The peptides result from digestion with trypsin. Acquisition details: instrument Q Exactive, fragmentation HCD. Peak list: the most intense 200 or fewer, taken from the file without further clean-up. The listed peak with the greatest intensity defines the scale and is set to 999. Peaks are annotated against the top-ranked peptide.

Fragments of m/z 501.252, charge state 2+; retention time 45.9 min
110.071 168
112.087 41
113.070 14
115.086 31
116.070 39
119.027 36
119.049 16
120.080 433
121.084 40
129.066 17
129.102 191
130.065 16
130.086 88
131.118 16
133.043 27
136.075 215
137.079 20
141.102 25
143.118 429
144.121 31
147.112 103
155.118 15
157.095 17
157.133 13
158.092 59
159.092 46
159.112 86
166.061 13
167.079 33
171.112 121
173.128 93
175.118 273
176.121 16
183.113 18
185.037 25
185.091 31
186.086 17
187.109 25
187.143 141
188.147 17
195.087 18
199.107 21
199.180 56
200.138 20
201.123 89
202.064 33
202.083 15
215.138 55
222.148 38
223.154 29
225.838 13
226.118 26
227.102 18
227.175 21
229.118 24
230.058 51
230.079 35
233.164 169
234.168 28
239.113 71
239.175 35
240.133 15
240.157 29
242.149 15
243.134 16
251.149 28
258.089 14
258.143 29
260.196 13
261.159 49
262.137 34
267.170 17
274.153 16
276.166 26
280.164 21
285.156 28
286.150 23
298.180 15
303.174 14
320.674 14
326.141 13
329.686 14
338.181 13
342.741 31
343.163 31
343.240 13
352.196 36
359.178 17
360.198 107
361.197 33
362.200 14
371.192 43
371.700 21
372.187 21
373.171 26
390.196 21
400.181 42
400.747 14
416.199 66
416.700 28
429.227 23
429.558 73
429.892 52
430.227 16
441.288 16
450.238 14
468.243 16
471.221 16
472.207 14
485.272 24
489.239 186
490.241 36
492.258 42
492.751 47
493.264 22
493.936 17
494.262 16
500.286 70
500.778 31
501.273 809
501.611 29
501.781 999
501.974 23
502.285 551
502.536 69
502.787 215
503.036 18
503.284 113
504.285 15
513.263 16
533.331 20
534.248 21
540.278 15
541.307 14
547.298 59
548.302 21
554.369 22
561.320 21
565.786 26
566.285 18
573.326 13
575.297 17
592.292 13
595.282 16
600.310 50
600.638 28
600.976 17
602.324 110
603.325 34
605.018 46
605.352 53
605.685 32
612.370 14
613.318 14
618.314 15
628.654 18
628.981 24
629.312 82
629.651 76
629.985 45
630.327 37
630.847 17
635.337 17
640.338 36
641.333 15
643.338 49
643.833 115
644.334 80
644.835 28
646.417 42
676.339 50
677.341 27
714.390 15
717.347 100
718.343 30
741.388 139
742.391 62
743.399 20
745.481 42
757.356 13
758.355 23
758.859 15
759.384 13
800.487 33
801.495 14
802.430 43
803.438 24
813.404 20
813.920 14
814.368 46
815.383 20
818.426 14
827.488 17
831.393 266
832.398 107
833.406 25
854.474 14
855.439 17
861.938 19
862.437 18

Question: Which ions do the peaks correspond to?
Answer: 112.09 -> immonium R-NH3, 143.12 -> a2, 144.12 -> a2 iso1, 158.09 -> y1-NH3, 171.11 -> b2, 175.12 -> y1, 176.12 -> y1 iso1, 285.16 -> b3, 286.15 -> y2-NH3, 303.17 -> y2, 343.16 -> int IND, 359.18 -> y6^2, 360.20 -> y3, 361.20 -> y3 iso1, 362.20 -> y3 iso2, 372.19 -> a4, 400.18 -> b4, 416.20 -> y7^2, 416.70 -> y7^2 iso1, 485.27 -> a5, 489.24 -> y4, 490.24 -> y4 iso1, 513.26 -> b5, 602.32 -> y5, 603.33 -> y5 iso1, 717.35 -> y6, 814.37 -> y7-NH3, 831.39 -> y7, 832.40 -> y7 iso1, 833.41 -> y7 iso2

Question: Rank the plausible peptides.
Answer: GINDIEGQR
Estimated confidence: confident, 99%

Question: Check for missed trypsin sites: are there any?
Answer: Count: 0.